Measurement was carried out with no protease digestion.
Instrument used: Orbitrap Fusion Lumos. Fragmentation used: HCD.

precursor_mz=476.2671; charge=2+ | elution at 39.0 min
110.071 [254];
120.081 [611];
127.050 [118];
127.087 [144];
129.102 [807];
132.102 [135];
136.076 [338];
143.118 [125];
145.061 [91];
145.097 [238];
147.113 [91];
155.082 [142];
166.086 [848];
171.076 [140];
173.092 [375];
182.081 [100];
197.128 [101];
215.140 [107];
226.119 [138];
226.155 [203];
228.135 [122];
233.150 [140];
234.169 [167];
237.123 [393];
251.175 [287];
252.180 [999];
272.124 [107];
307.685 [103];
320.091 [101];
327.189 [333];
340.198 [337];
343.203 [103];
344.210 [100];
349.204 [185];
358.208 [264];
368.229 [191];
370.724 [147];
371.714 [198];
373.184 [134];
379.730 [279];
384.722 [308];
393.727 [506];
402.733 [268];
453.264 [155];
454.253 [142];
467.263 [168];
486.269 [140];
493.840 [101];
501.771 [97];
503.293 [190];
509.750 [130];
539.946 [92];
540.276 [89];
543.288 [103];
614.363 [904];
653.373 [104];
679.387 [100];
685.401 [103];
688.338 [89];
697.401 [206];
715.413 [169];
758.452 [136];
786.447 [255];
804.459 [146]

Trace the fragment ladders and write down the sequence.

With m/z 476.2671 and charge 2+, the precursor has a neutral mass of 950.520 Da.

Stepping through the b ions from the N-terminus, beginning from a proton (1.007):
b ion 373.184: +372.177 = perhaps W + W
b ion 486.269: +113.085 = L/I
b ion 614.363: +128.094 = K
b ion 715.413: +101.050 = T
b ion 786.447: +71.034 = A
Delta (MH+ - H2O - last b): 147.07 = F

Putting the steps together: [372.177]LKTAF. This is not a full sequence. Mass does not tell L from I, so L stands for either.

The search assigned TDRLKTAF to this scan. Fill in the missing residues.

- TDR: calculated 372.176, observed 372.177
Total: 950.519 Da calculated, 950.520 Da from the precursor.

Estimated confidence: 0.99
Ions assigned: 120.08 [immonium F], 166.09 [y1], 237.12 [y2], 307.69 [b5^2], 349.20 [b6-H2O^2], 358.21 [b6^2], 368.23 [y6^2], 373.18 [b3], 384.72 [b7-H2O^2], 393.73 [b7^2], 467.26 [parent-H2O^2], 486.27 [b4], 614.36 [b5], 697.40 [b6-H2O], 715.41 [b6], 758.45 [a7], 786.45 [b7]